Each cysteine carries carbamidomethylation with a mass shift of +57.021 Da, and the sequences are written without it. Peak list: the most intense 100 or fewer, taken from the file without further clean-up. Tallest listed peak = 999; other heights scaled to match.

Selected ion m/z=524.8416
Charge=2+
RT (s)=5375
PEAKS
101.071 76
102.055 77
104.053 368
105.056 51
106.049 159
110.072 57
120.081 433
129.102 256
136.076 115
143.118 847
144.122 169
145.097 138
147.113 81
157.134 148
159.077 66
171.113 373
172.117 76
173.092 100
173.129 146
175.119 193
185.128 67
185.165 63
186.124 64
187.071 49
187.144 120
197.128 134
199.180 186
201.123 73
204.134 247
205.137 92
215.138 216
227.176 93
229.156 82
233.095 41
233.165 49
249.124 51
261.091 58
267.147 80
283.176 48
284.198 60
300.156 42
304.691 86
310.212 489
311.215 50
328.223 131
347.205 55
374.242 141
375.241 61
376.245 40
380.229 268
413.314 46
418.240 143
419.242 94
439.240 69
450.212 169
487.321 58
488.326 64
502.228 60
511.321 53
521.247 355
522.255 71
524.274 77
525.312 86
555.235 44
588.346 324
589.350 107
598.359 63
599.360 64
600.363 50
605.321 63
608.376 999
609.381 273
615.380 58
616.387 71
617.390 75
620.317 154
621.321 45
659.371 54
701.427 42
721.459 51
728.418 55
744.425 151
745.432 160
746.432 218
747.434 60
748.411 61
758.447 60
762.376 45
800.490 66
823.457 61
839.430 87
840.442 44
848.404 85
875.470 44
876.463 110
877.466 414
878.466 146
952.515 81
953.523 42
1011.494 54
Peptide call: LTIIPPGKPL (confident, 99%)
Calculated mass: 1047.6692 Da | Mass error: -0.5 ppm | Intensity explained: 23% | Backbone bonds with an ion: 5 of 9 | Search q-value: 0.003 | Residues the ladder does not order: L1-T2, P6-K8, P9-L10
Fragment ions: 187.14 (a2+) | 197.13 (b2-H2O+) | 215.14 (b2+) | 229.16 (y2+) | 283.18 (int PGK) | 304.69 (y6++) | 310.21 (b3-H2O+) | 311.22 (b3-H2O+ 13C) | 328.22 (b3+) | 380.23 (int PPGK) | 511.32 (y5+) | 608.38 (y6+) | 609.38 (y6+ 13C) | 721.46 (y7+)

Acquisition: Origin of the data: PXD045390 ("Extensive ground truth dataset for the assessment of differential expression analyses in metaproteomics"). Protease for the digest: trypsin. For these measurements the instrument was Orbitrap Exploris 480 and fragmentation was done by HCD.